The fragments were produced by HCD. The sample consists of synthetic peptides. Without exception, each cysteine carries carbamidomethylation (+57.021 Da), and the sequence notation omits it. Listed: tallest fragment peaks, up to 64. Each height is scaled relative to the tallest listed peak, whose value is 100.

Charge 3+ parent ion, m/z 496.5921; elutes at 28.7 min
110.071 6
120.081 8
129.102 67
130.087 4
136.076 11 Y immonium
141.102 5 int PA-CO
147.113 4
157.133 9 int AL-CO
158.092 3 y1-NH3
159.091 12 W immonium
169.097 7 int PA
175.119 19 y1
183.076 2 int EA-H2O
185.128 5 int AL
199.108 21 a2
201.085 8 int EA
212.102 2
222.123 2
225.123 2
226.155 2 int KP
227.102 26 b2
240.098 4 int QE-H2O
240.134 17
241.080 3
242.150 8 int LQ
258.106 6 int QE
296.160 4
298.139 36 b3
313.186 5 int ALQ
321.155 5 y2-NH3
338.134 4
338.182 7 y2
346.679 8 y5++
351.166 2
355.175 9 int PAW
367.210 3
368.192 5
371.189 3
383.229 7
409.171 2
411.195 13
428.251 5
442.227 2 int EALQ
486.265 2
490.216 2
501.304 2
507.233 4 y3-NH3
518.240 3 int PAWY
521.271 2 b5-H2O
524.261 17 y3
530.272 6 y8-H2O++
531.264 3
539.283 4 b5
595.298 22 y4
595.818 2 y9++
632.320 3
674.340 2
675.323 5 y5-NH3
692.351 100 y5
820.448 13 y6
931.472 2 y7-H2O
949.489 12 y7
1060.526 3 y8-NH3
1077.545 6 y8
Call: PEALQEKPAWYR
Estimated confidence: secure
Modifications: none; Calculated monoisotopic mass: 1486.7569 Da; Error: -1.6 ppm; Share of listed intensity explained: 70%; Bond coverage: 10 of 11; Precursor neutral mass: 1486.754 Da